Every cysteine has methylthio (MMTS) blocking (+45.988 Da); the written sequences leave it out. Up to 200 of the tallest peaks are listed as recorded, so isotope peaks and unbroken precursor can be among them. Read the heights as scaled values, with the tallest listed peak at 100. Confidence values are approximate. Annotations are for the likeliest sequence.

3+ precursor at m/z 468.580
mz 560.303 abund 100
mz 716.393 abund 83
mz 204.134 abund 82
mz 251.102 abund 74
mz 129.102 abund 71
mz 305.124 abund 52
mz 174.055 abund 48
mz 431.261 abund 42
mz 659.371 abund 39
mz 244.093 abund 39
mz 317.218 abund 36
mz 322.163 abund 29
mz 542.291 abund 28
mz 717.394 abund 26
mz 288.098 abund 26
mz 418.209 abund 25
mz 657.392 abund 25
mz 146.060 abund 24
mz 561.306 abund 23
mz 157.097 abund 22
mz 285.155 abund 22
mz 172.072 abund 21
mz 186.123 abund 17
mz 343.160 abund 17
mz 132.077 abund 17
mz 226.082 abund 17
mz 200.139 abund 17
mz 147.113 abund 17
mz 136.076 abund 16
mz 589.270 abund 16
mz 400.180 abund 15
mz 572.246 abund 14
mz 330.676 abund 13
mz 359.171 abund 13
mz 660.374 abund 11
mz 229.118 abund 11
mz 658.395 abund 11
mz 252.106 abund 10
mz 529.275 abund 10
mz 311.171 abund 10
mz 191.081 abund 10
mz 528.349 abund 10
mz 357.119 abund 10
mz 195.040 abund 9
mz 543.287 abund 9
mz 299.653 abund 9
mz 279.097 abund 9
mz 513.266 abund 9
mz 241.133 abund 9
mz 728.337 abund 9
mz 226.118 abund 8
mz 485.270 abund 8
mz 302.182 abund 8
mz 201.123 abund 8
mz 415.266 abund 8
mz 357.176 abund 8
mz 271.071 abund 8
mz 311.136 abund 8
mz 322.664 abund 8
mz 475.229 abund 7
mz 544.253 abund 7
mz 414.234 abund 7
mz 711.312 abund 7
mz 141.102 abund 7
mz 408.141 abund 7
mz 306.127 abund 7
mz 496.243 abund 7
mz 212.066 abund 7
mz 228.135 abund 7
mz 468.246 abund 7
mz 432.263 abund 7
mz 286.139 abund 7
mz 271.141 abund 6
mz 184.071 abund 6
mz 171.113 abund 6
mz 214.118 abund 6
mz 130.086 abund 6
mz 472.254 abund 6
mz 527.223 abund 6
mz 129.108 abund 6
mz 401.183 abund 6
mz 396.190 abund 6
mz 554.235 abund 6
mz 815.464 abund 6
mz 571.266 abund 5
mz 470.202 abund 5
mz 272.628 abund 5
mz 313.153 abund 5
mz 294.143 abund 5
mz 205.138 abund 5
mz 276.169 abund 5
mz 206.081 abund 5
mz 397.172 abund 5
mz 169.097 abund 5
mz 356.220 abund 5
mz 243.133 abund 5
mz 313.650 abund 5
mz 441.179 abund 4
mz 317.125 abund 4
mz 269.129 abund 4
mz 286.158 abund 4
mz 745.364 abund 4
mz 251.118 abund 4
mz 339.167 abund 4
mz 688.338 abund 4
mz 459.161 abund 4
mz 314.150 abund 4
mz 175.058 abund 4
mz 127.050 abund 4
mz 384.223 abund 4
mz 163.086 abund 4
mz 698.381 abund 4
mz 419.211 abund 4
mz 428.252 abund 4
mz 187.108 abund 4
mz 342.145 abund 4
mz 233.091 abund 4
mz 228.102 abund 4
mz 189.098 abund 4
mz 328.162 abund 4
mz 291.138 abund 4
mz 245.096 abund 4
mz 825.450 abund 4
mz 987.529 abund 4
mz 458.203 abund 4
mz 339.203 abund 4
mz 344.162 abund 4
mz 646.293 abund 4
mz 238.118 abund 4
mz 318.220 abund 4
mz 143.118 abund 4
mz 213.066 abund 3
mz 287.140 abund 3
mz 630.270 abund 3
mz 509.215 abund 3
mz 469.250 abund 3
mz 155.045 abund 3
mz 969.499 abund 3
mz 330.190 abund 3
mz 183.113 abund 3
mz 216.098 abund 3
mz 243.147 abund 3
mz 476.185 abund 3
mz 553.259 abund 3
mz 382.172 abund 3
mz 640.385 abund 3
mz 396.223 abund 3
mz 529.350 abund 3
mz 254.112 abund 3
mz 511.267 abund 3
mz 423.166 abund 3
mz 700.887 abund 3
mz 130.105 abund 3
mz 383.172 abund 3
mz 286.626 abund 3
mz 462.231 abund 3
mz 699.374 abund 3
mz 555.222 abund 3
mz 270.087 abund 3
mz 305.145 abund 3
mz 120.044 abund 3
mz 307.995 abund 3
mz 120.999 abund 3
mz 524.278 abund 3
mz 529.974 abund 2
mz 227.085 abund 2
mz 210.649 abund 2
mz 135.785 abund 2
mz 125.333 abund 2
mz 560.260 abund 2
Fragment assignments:
y1: 147.113
y2: 204.134
y3: 317.218
y4: 431.261
y5: 560.303
y6: 659.371
y6++: 330.190
y7: 716.393
y8: 815.464
b2: 305.124
b3: 418.209
b4: 475.229
b5: 589.270
b6: 688.338
b7: 745.364
y1-H2O: 129.102
y1-NH3: 130.086
y2-H2O: 186.123
y2-NH3: 187.108
y4-NH3: 414.234
y5-H2O: 542.291
y7-H2O: 698.381
y10-NH3: 969.499
b2-NH3: 288.098
b4-NH3: 458.203
b5-H2O: 571.266
b5-NH3: 572.246
b7-NH3: 728.337
internal IG-CO: 143.118
internal VG: 157.097
internal IG: 171.113
internal GN: 172.072
internal NI-CO: 200.139
internal VE-CO: 201.123
internal NV: 214.118
internal EN-CO: 216.098
internal EN-H2O: 226.082
internal NI: 228.135
internal VE: 229.118
internal EN: 244.093
internal GNV: 271.141
internal IGN: 285.155
internal GVE: 286.139
internal GNVG: 328.162
internal ENI-H2O: 339.167
internal VEN: 343.160
internal ENI: 357.176
internal IGNV: 384.223
internal GVEN: 400.180
y1-H2O M+1: 130.105
y2 M+1: 205.138
internal EN-H2O M+1: 227.085
internal EN M+1: 245.096
internal IGN M+1: 286.158
b2 M+1: 306.127
y3 M+1: 318.220
internal VEN M+1: 344.162
internal GVEN M+1: 401.183
b3 M+1: 419.211
y4 M+1: 432.263
y5 M+1: 561.306
y6 M+1: 660.374
y7 M+1: 717.394
Best match: NW[Trp->Kynurenin]IGNVGVENIGK
Reliability: 0.90
Modified residues: oxidation to kynurenine on W2; Theoretical neutral mass: 1402.7205 Da; Bonds covered: 11 of 12; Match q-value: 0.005; Measured neutral mass: 1402.718 Da

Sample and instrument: Taxonomy: Marchantia polymorpha. Enzyme: trypsin. Instrument used: Orbitrap Exploris 480. Fragmentation used: HCD.